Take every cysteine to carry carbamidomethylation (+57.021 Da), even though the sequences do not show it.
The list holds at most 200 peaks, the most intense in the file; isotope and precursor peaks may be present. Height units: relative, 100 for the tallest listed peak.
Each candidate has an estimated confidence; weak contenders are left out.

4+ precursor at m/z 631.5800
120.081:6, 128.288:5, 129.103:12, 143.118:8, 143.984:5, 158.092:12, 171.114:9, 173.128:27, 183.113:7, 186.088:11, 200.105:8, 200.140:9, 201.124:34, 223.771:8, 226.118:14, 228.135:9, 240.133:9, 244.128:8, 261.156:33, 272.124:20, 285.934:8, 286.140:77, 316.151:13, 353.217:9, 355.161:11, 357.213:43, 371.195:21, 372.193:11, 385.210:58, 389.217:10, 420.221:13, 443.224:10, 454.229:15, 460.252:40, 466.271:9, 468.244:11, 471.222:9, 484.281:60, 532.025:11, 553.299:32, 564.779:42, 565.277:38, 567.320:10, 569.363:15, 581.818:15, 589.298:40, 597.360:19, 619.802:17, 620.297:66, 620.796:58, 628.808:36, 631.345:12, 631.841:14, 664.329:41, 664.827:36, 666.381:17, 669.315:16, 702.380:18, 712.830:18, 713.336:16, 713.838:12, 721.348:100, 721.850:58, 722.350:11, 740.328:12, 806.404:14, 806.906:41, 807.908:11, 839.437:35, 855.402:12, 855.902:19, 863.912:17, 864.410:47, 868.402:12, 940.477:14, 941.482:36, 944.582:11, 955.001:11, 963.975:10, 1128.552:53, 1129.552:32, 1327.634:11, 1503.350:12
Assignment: IGDVVLSIDGINAQGMTHLEAQNK
Assignment confidence: confident
Monoisotopic mass: 2522.2799 Da; Matched intensity: 78%; Backbone bonds with an ion: 18 of 23; Protein: PDZ and LIM domain protein 5 (PDLIM5, Q96HC4); Taxon: Homo sapiens
Annotation: 721.348 y13^2, 286.140 b3, 620.297 y11-NH3^2, 484.281 b5, 721.850 y13^2 13C, 385.210 b4, 620.796 y11-NH3^2 13C, 1128.552 y10, 357.213 a4, 564.779 y10^2, 664.329 y12^2, 460.252 y4, 589.298 y5, 565.277 y10^2 13C, 628.808 y11^2, 664.827 y12^2 13C, 839.437 y7, 201.124 LS internal, 261.156 y2, 1129.552 y10 13C, 173.128 LS-CO internal, 371.195 GDVV internal, 272.124 GDV internal, 597.360 b6, 855.902 y16-NH3^2 13C, 702.380 y6, 712.830 y13-NH3^2, 619.802 y11-H2O^2, 863.912 y16^2, 666.381 b7-H2O, 713.336 y13-NH3^2 13C, 569.363 a6, 806.404 y15^2, 940.477 y8, 420.221 y7^2, 316.151 SID internal, 855.402 y16-NH3^2, 713.838 y13-NH3^2 13C2, 158.092 NA-CO internal, 129.103 y1-H2O, 722.350 y13^2 13C2, 1327.634 y12, 186.088 NA internal, 372.193 y3-NH3, 389.217 y3, 963.975 y18^2, 443.224 y12^3, 466.271 b5-H2O, 200.140 IN-CO internal, 171.114 b2, 228.135 IN internal, 143.118 a2, 200.105 AQ internal, 244.128 y2-NH3, 183.113 LS-H2O internal

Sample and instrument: The sample comes from Homo sapiens. For digestion, trypsin was used. Ions fragmented via HCD.